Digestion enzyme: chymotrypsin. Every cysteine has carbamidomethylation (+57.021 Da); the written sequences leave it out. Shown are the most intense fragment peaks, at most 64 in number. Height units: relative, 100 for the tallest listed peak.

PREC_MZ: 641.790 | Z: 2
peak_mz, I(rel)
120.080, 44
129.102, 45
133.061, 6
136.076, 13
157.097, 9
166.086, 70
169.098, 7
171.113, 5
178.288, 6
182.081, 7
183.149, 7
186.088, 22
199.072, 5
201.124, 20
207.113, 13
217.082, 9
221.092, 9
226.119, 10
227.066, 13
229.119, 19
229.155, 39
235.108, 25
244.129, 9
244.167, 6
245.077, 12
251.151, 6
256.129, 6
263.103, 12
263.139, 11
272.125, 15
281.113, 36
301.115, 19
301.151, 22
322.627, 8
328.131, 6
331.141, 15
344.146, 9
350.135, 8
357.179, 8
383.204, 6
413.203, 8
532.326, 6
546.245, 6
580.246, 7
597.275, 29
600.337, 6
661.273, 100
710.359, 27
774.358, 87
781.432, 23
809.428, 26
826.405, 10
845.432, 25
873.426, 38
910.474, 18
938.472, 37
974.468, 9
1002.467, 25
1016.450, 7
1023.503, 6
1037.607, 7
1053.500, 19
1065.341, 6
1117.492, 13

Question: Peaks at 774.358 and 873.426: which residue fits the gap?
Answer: Subtraction gives 99.068, which matches the residue mass of valine (V) (99.068).

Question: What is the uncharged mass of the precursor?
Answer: It comes to 1281.565 Da, via (m/z − 1.00728) × 2.

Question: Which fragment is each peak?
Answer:
y1 166.086
y2 281.113
b4 546.245
b5 661.273
b5^2+ 331.141
b6 774.358
b7 873.426
b8 1002.467
b9 1117.492
y2-H2O 263.103
b5-CH4SO 597.275
b5-NH3^2+ 322.627
b6-CH4SO 710.359
b7-CH4SO 809.428
b8-CH4SO 938.472
b9-CH4SO 1053.500
a7 845.432
a8 974.468
int VED 344.146
int QDL 357.179
immonium F 120.080

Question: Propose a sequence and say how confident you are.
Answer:
1. RNM[Oxidation]QDLVEDF (0.99)

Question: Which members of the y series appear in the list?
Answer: y1 and y2.

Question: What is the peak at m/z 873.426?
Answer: Assignment for m/z 873.426: b7, i.e. the first 7 residues (RNMQDLV), charge 1+.